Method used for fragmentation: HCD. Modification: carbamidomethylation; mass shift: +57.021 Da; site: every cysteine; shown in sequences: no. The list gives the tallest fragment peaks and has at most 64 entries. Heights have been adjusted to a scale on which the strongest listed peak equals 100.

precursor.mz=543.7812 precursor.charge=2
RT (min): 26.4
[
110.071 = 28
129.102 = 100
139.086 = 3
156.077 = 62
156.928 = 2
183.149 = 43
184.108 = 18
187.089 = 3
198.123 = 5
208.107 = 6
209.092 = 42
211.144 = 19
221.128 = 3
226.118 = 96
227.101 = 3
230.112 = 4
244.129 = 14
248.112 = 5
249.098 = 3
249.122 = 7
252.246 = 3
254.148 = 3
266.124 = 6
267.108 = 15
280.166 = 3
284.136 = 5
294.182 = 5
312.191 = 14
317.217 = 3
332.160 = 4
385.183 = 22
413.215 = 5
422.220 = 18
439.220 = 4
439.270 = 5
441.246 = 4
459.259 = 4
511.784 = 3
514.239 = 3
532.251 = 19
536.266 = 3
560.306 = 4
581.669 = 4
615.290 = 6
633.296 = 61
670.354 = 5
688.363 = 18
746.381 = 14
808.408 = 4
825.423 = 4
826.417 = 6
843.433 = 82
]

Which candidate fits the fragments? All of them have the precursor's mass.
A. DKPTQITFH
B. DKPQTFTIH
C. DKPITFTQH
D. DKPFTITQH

C - DKPITFTQH. b and y ion matches: 5 for A, 5 for B, 9 for C and 7 for D.

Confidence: almost certain, 99%
Peaks accounted for: 156.077 y1, 284.136 y2, 385.183 y3, 532.251 y4, 633.296 y5, 746.381 y6, 843.433 y7, 422.220 y7^2+, 244.129 b2, 266.124 y2-H2O, 267.108 y2-NH3, 514.239 y4-H2O, 615.290 y5-H2O, 825.423 y7-H2O, 826.417 y7-NH3, 413.215 y7-H2O^2+, 226.118 b2-H2O, 227.101 b2-NH3, 183.149 int. PI-CO, 211.144 int. PI, 221.128 int. TF-CO, 230.112 int. TQ, 249.122 int. TF, 294.182 int. PIT-H2O, 312.191 int. PIT, 459.259 int. PITF, 560.306 int. PITFT, 688.363 int. PITFTQ, 110.071 Imm-H